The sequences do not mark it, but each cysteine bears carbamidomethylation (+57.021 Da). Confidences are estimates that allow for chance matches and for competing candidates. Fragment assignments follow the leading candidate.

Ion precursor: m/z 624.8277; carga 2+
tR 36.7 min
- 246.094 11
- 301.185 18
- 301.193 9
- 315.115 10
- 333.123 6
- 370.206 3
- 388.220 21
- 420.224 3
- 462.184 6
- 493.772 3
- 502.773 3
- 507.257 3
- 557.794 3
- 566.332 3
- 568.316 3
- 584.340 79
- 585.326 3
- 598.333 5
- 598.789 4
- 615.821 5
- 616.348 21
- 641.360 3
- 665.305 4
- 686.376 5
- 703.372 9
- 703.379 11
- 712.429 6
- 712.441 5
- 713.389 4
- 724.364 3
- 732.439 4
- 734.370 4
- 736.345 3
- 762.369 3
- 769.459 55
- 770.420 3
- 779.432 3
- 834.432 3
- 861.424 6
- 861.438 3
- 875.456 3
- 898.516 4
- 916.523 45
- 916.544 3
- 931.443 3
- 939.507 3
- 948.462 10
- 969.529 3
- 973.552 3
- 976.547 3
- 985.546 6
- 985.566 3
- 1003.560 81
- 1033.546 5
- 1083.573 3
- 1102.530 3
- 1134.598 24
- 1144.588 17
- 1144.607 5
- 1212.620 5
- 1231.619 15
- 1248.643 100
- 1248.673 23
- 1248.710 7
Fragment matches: b2 = 246.094, y3 = 301.185, b3-H2O = 315.115, b3 = 333.123, y4-H2O = 370.206, y4 = 388.220, internal-SFGK = 420.224, b4-H2O = 462.184, y10-NH3(2+) = 493.772, y6-H2O = 566.332, y6 = 584.340, prec-H2O(2+) = 615.821, b6 = 665.305, y7 = 712.441, a7 = 734.370, b7 = 762.369, y8 = 769.459, b8 = 861.424, y9-H2O = 898.516, y9 = 916.523, b9-NH3 = 931.443, b9 = 948.462, y10-H2O = 985.546, y10 = 1003.560, b11 = 1102.530, y11 = 1134.598, prec = 1248.643
Top hit: NMSFGKPVSPGK (0.99)
PTMs: none
Chemical formula: C55H89N15O16S
Monoisotopic mass: 1247.6332 Da
Error: +6.1 ppm
Cleavages seen: 10 of 11
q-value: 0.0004
Cleavage: one end was not made by the enzyme
Residues whose order the peaks leave open: P10-G11

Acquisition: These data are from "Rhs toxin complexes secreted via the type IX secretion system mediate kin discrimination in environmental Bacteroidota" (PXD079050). The sample material stems from Chryseobacterium nematophagum. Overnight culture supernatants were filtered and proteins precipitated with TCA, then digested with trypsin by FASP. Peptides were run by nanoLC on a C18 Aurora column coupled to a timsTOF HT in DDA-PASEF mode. Experimental condition: material: culture supernatant (secreted proteins); time: overnight culture; extract: TCA precipitation. Protease used: trypsin. Analysis was carried out on timsTOF HT.